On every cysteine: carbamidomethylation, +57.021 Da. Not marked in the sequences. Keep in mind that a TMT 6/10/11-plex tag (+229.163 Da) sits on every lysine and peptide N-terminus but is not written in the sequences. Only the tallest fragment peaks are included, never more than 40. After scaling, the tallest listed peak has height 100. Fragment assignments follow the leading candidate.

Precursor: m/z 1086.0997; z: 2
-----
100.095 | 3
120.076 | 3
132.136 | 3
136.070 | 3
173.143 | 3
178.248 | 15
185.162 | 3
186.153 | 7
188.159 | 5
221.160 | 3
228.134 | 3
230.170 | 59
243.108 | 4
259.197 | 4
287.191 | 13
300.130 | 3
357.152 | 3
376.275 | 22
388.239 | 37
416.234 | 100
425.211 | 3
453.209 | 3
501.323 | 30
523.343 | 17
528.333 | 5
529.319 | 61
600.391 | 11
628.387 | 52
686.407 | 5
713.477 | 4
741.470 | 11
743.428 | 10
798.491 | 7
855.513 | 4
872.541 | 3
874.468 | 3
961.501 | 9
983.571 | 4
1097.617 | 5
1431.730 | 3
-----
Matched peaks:
| m/z | ion |
|---|---|
| 416.234 | b2 |
| 529.319 | b3 |
| 230.170 | whole tag |
| 628.387 | b4 |
| 388.239 | a2 |
| 501.323 | a3 |
| 376.275 | y1 |
| 523.343 | y2 |
| 287.191 | b1 |
| 741.470 | b5 |
| 600.391 | a4 |
| 743.428 | y4 |
| 961.501 | y6 |
| 798.491 | b6 |
| 1097.617 | b9 |
| 686.407 | y3 |
| 855.513 | b7 |
| 259.197 | a1 |
| 243.108 | internal-QN |
| 713.477 | a5 |
| 983.571 | b8 |
| 357.152 | internal-GGQN |
| 874.468 | y5 |
| 228.134 | internal-NI |
| 300.130 | internal-GQN |
Potential peptides:
#1 GEIVIGGQNISMGYFK, 99%
PTMs: only the fixed ones; Cleavages seen: 15 of 15; Protein match: Long-chain-fatty-acid--CoA ligase 4 (ACSL4, O60488); Taxon: Homo sapiens; Precursor neutral mass: 2170.185 Da; Stretches of unproven order: none

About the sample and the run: Sample species: Homo sapiens. The sample: material: secretome (cell culture supernatant). The sample was digested using trypsin. Analysis was carried out on Q Exactive.